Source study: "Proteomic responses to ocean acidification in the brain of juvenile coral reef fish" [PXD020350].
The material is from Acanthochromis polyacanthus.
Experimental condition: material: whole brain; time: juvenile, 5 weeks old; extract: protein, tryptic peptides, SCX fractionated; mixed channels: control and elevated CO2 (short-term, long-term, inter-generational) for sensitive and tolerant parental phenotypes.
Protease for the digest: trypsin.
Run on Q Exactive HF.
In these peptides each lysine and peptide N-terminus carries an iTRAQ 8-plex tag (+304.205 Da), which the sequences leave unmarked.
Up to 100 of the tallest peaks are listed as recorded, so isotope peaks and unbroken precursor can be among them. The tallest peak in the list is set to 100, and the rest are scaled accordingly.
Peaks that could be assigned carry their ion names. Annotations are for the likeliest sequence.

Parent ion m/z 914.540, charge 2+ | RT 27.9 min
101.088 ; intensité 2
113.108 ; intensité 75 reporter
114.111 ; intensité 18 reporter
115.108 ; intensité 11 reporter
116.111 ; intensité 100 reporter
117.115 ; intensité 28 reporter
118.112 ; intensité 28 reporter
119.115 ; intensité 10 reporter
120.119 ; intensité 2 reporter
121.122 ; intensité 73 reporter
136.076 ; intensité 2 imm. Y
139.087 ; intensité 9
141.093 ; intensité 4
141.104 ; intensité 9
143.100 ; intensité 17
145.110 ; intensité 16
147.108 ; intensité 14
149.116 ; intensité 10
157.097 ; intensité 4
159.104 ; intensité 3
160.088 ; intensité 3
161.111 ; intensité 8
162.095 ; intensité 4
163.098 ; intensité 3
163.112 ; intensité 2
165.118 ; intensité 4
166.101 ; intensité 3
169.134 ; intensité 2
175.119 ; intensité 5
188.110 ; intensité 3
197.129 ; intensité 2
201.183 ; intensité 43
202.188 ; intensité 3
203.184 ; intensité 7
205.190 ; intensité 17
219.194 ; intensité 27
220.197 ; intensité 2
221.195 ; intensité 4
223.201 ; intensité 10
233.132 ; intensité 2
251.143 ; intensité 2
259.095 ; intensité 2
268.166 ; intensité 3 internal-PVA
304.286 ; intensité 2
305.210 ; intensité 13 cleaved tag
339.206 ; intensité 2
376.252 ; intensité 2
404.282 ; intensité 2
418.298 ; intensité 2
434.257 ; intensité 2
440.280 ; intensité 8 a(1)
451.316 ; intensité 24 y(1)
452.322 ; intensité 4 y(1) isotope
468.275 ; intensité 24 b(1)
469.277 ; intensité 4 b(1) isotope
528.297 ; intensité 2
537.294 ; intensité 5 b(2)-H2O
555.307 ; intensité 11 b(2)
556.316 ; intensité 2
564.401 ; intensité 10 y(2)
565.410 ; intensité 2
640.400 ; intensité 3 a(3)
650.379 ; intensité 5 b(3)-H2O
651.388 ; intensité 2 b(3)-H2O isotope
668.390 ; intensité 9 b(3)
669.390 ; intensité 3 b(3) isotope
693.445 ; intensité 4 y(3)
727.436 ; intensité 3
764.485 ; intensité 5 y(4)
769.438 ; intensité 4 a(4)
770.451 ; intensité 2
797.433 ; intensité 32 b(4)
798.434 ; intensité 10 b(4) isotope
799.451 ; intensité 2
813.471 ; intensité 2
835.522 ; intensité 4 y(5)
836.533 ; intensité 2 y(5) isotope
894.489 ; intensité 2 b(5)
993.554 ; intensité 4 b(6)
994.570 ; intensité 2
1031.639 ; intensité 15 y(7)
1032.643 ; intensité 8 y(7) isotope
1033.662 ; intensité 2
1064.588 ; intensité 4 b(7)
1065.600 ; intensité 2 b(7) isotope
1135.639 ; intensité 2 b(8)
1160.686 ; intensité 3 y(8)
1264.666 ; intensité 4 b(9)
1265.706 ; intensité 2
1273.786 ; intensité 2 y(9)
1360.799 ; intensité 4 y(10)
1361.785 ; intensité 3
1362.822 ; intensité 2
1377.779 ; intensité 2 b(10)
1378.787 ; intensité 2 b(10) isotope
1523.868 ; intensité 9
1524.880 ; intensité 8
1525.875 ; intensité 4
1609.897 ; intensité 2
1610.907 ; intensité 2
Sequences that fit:
- YSLEPVAAELK | 99%
Elemental formula: C70[13C]14H138N18[15N]2O24
Explained intensity: 66%
Precursor neutral mass: 1827.065 Da